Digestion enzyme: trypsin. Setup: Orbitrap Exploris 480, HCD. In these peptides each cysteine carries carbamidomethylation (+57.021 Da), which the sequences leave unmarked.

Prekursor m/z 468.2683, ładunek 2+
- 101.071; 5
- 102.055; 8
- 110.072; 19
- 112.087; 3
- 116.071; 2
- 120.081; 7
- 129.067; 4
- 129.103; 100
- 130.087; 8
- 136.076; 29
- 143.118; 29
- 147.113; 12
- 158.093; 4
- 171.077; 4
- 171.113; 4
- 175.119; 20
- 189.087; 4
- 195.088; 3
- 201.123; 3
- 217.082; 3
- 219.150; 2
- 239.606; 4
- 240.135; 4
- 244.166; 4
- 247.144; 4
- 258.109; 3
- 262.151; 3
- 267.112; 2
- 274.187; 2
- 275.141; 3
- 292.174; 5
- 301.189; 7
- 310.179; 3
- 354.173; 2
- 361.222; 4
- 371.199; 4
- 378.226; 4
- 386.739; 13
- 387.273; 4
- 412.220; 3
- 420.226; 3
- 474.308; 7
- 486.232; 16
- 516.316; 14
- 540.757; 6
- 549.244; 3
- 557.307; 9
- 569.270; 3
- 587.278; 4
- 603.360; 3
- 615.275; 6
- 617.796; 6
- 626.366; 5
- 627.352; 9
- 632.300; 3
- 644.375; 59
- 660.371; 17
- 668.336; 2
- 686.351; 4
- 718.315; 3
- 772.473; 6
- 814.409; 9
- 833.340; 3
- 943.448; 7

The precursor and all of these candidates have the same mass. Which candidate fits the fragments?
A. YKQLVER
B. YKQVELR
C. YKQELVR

Final answer: C, YKQELVR. The b and y ion matches total 6 for A, 6 for B and 9 for C.

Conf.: firm, 99%
Explained peaks: 644.375: y5 | 136.076: immonium Y | 175.119: y1 | 516.316: y4 | 386.739: y6^2 | 627.352: y5-NH3 | 102.055: immonium E | 772.473: y6 | 101.071: immonium Q | 626.366: y5-H2O | 378.226: y6-NH3^2 | 158.093: y1-NH3 | 387.273: y3 | 112.087: immonium R-NH3 | 275.141: b4^2 | 420.226: b3 | 274.187: y2
Probable second peptide in the scan: GLPGHEGAEGAQGPK, charge 3, m/z 468.90; its peaks: 147.113: y1 | 171.113: b2 | 244.166: y2 | 301.189: y3 | 557.307: y6 | 686.351: y7 | 814.409: y9 | 943.448: y10